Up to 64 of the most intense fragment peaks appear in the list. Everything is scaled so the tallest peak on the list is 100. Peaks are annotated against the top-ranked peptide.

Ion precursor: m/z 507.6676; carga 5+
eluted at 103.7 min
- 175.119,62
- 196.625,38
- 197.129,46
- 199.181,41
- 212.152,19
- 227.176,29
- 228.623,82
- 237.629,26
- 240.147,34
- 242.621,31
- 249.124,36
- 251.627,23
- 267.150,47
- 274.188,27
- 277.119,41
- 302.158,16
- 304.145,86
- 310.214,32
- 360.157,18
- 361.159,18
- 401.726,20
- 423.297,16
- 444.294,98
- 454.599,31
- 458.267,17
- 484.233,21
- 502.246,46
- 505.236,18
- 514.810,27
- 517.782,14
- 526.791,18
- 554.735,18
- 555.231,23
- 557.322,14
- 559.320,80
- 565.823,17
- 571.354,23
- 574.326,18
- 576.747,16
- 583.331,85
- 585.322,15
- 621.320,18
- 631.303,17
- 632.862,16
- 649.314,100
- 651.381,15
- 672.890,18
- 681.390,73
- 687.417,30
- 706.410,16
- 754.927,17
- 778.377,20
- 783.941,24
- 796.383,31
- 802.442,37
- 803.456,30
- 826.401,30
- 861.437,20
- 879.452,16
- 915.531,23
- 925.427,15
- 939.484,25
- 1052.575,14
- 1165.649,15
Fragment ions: -
Likeliest peptide: unassigned
Observed mass: 2533.302 Da

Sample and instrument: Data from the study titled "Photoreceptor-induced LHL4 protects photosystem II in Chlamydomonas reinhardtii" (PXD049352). Species sampled: Chlamydomonas reinhardtii. enzyme=trypsin. Spectra from Orbitrap Exploris 480.